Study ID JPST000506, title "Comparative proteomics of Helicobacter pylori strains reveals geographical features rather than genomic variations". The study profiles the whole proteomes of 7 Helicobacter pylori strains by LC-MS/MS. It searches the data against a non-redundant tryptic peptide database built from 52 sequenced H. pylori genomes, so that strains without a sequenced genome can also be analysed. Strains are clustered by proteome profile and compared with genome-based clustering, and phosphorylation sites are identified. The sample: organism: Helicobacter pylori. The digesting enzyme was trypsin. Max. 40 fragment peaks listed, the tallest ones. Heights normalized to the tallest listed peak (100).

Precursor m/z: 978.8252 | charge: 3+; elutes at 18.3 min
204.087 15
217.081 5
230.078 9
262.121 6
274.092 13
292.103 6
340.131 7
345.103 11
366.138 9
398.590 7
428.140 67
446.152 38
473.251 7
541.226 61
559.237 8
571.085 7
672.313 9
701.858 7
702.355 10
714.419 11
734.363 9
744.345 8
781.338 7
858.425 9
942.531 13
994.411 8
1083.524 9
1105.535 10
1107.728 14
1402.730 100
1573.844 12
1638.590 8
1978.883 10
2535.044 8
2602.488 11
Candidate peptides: {"(cam)-DGDTILVGGFGLC(cam)GIPEYAIDYIYKK": "outside chance"}
Precursor neutral mass: 2933.454 Da
Fragment matches:
1402.730,y11
428.140,b4-H2O
541.226,b5-H2O
446.152,b4
942.531,y7
714.419,y5
345.103,b3
702.355,y11^2+ 13C
672.313,b6
230.078,b2
858.425,y14-NH3^2+
559.237,b5
701.858,y11^2+
262.121,internal GGF
217.081,internal DT